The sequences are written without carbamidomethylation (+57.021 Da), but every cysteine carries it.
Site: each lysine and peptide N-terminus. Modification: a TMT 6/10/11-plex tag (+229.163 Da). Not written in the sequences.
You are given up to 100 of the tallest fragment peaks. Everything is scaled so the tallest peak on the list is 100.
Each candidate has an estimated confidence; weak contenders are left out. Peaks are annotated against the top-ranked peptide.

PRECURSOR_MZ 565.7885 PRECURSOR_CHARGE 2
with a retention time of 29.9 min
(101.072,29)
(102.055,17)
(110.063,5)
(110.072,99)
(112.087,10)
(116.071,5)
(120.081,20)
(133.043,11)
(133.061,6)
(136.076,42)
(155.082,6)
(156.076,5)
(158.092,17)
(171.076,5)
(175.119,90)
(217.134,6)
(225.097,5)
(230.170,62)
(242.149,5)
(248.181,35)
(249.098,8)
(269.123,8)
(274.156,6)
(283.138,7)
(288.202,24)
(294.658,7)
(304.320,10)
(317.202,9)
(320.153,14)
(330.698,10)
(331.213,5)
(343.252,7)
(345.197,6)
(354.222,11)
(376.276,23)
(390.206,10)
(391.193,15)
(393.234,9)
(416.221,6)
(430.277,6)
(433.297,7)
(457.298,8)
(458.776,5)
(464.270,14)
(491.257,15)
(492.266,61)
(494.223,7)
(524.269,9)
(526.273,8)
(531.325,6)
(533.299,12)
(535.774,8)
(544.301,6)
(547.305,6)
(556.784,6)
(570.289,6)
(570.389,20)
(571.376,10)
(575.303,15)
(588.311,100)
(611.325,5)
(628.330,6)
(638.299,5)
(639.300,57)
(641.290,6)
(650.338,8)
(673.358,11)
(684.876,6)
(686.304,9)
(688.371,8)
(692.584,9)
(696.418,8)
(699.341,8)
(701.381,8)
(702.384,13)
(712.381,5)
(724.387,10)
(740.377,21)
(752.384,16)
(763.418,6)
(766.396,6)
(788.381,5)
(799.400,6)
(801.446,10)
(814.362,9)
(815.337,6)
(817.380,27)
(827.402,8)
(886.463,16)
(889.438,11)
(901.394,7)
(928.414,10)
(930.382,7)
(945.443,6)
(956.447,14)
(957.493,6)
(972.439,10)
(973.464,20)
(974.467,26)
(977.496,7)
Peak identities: {"175.119": "y1 +R", "391.193": "y3 +SE", "814.362": "y6 +FFE", "317.202": "b1 +S", "464.270": "b2 +F", "740.377": "b4 +FE", "827.402": "b5 +S", "956.447": "b6 +E", "158.092": "y1-NH3", "712.381": "a4", "556.784": "p-H2O^2", "102.055": "immonium E", "112.087": "immonium R-NH3", "120.081": "immonium F", "230.170": "intact tag"}
Interpretation: SFFESER
Probability: 0.90
Mods: only the fixed ones
Molecular formula: C48[13C]4H76N11[15N]O16
Monoisotopic mass: 1129.5607 Da
Explained intensity: 22%
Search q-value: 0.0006
Source protein: Aldehyde oxidase 1 (Aox1, Q9Z0U5)
Protein positions: 710-716
Organism: Rattus norvegicus
Neutral mass: 1129.562 Da
Order not shown by the fragments: F3-E4

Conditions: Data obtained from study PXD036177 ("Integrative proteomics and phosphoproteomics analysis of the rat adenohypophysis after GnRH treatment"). The analysed material came from Rattus norvegicus. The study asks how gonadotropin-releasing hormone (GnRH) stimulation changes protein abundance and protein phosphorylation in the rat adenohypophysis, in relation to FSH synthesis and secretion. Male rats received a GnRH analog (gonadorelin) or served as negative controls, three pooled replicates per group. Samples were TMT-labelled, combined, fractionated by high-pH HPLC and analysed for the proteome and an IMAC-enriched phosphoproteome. The protein sample was treated with trypsin for digestion. The measurements used Q Exactive HF as the mass spectrometer and HCD for fragmentation.